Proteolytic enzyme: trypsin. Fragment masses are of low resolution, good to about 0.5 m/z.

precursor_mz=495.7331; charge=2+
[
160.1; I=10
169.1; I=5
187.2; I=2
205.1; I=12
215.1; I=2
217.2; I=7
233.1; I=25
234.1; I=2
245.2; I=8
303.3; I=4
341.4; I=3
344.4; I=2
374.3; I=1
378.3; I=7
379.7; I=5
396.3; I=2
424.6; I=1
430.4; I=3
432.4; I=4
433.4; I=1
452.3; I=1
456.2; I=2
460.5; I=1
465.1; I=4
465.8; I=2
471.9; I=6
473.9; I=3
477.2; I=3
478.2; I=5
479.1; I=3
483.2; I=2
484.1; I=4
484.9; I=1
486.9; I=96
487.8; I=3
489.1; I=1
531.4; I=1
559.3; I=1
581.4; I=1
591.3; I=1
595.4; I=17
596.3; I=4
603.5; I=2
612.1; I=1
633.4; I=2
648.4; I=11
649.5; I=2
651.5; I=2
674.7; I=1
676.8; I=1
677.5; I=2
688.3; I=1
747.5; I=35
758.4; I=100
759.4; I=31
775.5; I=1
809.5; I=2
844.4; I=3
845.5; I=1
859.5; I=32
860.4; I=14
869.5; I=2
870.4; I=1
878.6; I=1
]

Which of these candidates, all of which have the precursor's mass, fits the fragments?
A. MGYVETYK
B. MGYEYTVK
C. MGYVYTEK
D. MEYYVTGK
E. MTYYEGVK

Answer: E (MTYYEGVK).

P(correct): 0.99
Peak labels:
205.1,a2
215.1,b2-H2O
233.1,b2
303.3,y3
378.3,b3-H2O
430.4,y7 2+
432.4,y4
433.4,y4 iso1
486.9,p-H2O 2+
595.4,y5
596.3,y5 iso1
758.4,y6
759.4,y6 iso1
844.4,b7
845.5,b7 iso1
859.5,y7
860.4,y7 iso1